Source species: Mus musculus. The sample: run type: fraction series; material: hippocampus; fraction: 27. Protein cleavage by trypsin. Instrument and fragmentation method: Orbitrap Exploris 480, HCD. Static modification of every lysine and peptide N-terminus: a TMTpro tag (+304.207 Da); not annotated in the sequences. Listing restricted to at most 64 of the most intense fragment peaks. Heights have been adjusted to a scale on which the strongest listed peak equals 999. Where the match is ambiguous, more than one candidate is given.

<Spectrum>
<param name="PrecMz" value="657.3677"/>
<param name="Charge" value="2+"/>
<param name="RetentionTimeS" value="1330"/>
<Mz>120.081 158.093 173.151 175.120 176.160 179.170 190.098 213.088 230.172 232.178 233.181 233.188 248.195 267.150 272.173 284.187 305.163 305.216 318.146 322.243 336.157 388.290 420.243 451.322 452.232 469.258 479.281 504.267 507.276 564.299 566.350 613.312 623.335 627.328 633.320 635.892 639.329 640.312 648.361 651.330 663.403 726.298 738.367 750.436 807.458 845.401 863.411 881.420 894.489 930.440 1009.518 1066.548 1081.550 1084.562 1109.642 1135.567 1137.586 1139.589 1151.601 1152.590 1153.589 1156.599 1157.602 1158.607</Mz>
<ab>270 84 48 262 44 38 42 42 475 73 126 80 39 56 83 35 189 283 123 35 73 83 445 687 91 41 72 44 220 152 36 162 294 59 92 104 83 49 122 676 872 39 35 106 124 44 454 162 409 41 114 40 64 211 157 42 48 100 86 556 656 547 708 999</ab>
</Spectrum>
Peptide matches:
- DSGSPDK (99%)
Mods: only the fixed ones; Formula: C43[13C]14H94N10[15N]4O20; Bonds covered: 6 of 6; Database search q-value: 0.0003; Taxon: Mus musculus
Peak annotations: 451.32 y1, 566.35 y2, 663.40 y3, 750.44 y4, 807.46 y5, 894.49 y6, 420.24 b1, 507.28 b2, 564.30 b3, 651.33 b4, 863.41 b6, 633.32 b4-18, 845.40 b6-18, 479.28 a2, 623.34 a4, 648.36 p-18^2+, 305.22 tag ion